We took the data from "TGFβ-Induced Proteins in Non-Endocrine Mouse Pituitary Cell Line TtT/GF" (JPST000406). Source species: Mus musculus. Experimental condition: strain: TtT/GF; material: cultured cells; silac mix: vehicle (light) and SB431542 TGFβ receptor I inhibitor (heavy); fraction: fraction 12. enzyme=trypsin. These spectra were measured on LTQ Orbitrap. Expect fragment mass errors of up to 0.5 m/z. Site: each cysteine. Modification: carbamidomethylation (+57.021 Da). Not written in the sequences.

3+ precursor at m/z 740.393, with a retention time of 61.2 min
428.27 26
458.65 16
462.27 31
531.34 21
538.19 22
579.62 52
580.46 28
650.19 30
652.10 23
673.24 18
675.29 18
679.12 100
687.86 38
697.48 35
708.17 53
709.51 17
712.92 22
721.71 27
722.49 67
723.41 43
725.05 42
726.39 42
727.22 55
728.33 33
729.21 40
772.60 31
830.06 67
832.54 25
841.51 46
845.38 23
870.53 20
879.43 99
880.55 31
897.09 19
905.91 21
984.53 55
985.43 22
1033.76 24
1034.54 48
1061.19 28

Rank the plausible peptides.
1) AISHEHSPSDLEAHFVPLVK(+6.02) (99%)

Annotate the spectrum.
- 458.65: y8²⁺ or b13³⁺
- 462.27: y4
- 531.34: b10²⁺
- 538.19: b5
- 579.62: y10²⁺
- 650.19: y17³⁺
- 652.10: b12²⁺
- 675.29: b6
- 687.86: b13²⁺
- 708.17: y6
- 729.21: y13²⁺
- 772.60: y14²⁺
- 830.06: b15²⁺
- 841.51: y15²⁺
- 845.38: y7
- 879.43: b16²⁺
- 905.91: y16²⁺
- 984.53: b18²⁺
- 1033.76: b19²⁺
- 1061.19: b10

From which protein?
Serine/threonine-protein phosphatase 2A 65 kDa regulatory subunit A alpha isoform (Ppp2r1a, Q76MZ3), residues 114 to 133.

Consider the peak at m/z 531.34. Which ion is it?
Identity of m/z 531.34: b10²⁺ - the first 10 residues (AISHEHSPSD), charge 2+.

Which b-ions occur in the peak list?
b5, b6, b10, b12, b13, b15, b16, b18 and b19.

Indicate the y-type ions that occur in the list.
y4, y6, y7, y10, y13, y14, y15, y16 and y17.